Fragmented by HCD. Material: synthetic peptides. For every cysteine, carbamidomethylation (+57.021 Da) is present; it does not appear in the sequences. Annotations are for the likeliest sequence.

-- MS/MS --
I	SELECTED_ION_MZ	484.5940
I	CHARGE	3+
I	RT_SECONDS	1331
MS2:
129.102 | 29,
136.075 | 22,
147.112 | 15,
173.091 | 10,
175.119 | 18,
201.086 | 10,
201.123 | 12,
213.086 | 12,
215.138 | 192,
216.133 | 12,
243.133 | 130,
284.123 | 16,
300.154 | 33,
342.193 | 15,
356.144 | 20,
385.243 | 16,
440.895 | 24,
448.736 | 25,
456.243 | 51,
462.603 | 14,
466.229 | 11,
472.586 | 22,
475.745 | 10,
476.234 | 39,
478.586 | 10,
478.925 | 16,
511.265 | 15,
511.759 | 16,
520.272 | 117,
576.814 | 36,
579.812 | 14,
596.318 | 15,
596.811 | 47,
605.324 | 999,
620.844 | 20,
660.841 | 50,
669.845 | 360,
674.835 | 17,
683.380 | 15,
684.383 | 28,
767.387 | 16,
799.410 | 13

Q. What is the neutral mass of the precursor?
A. Computed: 1450.760 Da. Method: (m/z − 1.00728) × 3.

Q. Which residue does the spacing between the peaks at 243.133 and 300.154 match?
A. Observed 57.021, residue mass 57.021, matched to glycine (G).

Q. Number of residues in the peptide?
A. It contains 12 residues.

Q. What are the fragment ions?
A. y1 +R (175.119), y7 2+ (456.243), y8 2+ +Q (520.272), y9 2+ +L (576.814), y10 2+ +G (605.324), y11 2+ +E (669.845), b2 +LE (243.133), b3 +G (300.154), y8-H2O 2+ (511.265), y8-NH3 2+ (511.759), y10-H2O 2+ (596.318), y10-NH3 2+ (596.811), y11-H2O 2+ (660.841), a2 (215.138), parent-H2O 3+ (478.586), parent-H2O 3+ isotope (478.925)

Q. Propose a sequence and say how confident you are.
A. LEGLQSENHRLR - 99%

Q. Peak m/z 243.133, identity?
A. m/z 243.133 is assigned as b2, that is, the first 2 residues (LE), charge 1+.

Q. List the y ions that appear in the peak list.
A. y1, y7, y8, y9, y10 and y11.

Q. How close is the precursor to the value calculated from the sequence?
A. Theoretical m/z 484.5953; mass error -2.7 ppm.